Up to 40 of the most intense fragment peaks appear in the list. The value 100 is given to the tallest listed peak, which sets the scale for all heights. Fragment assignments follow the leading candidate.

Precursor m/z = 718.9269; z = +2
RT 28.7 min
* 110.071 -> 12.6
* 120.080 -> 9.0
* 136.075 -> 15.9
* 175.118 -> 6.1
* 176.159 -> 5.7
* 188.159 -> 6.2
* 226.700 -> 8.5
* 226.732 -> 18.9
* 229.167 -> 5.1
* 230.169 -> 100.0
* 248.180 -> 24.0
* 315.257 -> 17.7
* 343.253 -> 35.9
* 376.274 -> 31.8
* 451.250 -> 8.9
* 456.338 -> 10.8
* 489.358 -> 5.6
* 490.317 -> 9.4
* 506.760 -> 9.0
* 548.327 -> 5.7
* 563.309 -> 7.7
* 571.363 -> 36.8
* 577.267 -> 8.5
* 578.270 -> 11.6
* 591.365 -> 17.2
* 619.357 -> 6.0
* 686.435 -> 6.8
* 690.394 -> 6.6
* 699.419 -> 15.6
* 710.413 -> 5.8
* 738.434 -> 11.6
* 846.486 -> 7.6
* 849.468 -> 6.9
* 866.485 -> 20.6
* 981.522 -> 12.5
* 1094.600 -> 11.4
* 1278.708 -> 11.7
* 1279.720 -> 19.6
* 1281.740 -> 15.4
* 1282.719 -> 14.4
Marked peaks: y1 (376.274) | y2 (490.317) | y3 (591.365) | y4 (738.434) | y5 (866.485) | y6 (981.522) | y7 (1094.600) | b1 (343.253) | b2 (456.338) | b3 (571.363) | b4 (699.419) | b5 (846.486) | y5-17 (849.468) | a1 (315.257) | prec-17^2 (710.413) | immonium F (120.080) | intact tag (230.169)
Assignment: (tmt)-LIDQFTNK(tmt)
Posterior probability: 99%
Elemental formula: C60[13C]8H111N13[15N]2O18
Theoretical neutral mass: 1435.8441 Da
Mass error: -3.3 ppm
Intensity explained: 60%
Bonds covered: 7 of 7
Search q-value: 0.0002
Observed mass: 1435.839 Da
Order not shown by the fragments: none

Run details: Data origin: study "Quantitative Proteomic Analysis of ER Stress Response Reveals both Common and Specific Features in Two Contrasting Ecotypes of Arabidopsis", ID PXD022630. Species of origin: Arabidopsis thaliana. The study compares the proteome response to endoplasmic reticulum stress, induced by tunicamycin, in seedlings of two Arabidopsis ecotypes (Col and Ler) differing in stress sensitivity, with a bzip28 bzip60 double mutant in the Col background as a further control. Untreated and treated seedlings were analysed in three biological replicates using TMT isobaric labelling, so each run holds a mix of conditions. The sample: material: whole seedlings. Digestion enzyme: trypsin. Spectra from Q Exactive, fragmentation method HCD.